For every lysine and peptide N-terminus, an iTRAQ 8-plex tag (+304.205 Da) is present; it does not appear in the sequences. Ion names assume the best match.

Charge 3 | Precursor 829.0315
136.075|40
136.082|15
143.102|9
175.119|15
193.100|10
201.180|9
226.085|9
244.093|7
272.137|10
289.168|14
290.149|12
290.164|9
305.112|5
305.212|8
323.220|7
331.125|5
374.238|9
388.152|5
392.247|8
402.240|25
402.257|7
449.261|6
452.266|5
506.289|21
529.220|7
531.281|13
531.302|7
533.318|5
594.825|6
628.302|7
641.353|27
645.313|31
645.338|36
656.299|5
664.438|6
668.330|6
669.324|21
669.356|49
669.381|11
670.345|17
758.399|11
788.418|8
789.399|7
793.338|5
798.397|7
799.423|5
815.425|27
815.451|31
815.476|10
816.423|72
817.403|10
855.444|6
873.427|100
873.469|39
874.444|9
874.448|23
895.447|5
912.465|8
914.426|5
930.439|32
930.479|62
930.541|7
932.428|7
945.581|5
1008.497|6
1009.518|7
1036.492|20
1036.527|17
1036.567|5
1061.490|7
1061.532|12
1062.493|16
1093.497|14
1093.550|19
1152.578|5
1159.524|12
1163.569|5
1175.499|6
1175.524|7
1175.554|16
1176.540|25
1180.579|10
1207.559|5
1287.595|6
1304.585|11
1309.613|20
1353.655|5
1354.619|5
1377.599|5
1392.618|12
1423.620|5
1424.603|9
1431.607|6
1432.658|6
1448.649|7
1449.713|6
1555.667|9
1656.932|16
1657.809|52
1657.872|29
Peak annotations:
136.075,immonium Y
175.119,y1
226.085,EN-H2O internal
244.093,EN internal
272.137,y2-NH3
305.212,tag ion
331.125,SEN internal
392.247,b1
402.240,y3
449.261,b2
506.289,b3
531.281,y4
628.302,y5-NH3
641.353,a4
645.338,y5
669.356,b4
798.397,b5-H2O
815.425,y7
816.423,b5
855.444,b6-H2O
873.427,b6
912.465,y8-H2O
930.479,y8
1036.492,b7
1061.490,y9
1062.493,y9 13C
1175.554,y10
1180.579,b9
1304.585,y11
1309.613,b10
1423.620,b11
1431.607,y13-NH3
1448.649,y13
Proposed sequence: SGGYFGYGSENMDGLNELNR via the M+1 peak, 0.85
PTMs: only the fixed ones
Elemental formula: C99[13C]7H158N29[15N]O37S

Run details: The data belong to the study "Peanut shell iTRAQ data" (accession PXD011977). Taxonomy: Arachis hypogaea. Conditions of this sample: run type: fraction series; material: shell; extract: high-pH reversed-phase peptide fraction; itraq channels: mixed treatment conditions. Cleaved with trypsin. The experiment used TripleTOF 5600 as its mass spectrometer.